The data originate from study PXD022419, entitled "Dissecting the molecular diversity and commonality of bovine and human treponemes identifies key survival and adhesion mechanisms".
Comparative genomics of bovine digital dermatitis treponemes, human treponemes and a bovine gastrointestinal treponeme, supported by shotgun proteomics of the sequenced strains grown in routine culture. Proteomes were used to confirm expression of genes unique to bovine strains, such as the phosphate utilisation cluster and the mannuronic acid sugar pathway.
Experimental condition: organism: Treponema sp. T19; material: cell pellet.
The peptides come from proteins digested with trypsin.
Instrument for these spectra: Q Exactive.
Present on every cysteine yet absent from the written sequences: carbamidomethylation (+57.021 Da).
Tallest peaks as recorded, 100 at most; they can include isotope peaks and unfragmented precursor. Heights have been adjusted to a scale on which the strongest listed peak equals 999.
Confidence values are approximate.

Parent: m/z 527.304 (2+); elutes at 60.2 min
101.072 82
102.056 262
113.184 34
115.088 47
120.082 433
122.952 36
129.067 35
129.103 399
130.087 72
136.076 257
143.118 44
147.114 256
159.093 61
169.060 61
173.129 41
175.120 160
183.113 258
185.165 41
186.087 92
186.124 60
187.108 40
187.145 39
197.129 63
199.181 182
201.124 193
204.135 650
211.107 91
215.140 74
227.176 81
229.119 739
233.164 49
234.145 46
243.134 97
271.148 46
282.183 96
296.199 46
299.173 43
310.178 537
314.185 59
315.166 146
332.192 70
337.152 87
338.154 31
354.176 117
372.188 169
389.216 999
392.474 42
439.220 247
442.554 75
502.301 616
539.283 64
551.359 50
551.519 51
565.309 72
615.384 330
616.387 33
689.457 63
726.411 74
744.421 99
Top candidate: (-17.03)-QVVELIGQGK
Conf.: firm, 99%
Next best: none close
Modifications: cyclisation to pyroglutamate on the N-terminus; Theoretical neutral mass: 1052.5866 Da; Bonds covered: 8 of 9
Peak labels:
389.216 y4
229.119 internal VE
204.135 y2
502.301 y5
310.178 b3
129.103 y1-H2O
615.384 y6
102.056 imm E
183.113 a2
147.114 y1
439.220 b4
201.124 internal VE-CO
199.181 internal LI-CO
372.188 y4-NH3
315.166 y3-NH3
744.421 y7
243.134 internal EL
282.183 a3
186.087 internal GQ
211.107 b2
101.072 imm Q
227.176 internal LI
726.411 y7-H2O
215.140 internal EL-CO
130.087 y1-NH3
332.192 y3
186.124 y2-H2O
314.185 y3-H2O
299.173 internal IGQ
187.108 y2-NH3
616.387 y6 13C